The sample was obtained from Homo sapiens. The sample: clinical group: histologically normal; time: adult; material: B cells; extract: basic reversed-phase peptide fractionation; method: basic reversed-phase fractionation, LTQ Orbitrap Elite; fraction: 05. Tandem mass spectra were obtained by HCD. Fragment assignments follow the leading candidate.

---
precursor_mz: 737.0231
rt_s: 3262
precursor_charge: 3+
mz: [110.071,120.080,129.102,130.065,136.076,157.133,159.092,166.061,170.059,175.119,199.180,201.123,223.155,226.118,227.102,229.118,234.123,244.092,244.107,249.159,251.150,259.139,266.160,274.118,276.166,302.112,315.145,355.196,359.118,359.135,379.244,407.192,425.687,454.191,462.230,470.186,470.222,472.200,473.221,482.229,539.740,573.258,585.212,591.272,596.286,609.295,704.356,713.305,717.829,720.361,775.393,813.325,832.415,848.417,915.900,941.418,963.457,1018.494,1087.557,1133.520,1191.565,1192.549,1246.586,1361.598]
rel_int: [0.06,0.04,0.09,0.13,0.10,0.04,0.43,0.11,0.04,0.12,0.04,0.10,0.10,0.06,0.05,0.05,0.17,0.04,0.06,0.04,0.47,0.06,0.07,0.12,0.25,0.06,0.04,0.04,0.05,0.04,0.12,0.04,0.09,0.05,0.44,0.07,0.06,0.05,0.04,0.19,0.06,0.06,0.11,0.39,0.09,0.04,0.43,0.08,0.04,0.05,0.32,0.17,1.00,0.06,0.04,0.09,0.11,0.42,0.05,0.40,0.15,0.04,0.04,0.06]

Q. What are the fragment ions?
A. 110.071: imm H; 159.092: imm W; 175.119: y1; 201.123: int DI-CO; 223.155: a2; 227.102: int PE; 229.118: int DI; 244.092: int N[Deamidated]Q; 244.107: int WG; 251.150: b2; 259.139: y2-NH3; 266.160: int HK; 274.118: int DW-CO; 276.166: y2; 302.112: int DW; 315.145: int WGA; 355.196: int KPE; 359.118: int N[Deamidated]QD; 359.135: int DWG; 379.244: b3; 462.230: y4; 470.186: int PEN[Deamidated]Q; 470.222: int KPEN[Deamidated]; 472.200: int N[Deamidated]QDI; 473.221: b8-H2O++; 482.229: b8++; 573.258: y5-H2O; 585.212: int PEN[Deamidated]QD; 591.272: y5; 596.286: b10++; 704.356: y6; 717.829: b12++; 720.361: b6; 775.393: y7; 832.415: y8; 848.417: b7; 963.457: b8; 1018.494: y9; 1133.520: y10; 1191.565: b10

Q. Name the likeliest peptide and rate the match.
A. LHKPEN[Deamidated]QDIDWGALEGETR - good, 90%; else LHKPENQ[Deamidated]DIDWGALEGETR - speculative, 10%
These differ only in where the modification sits.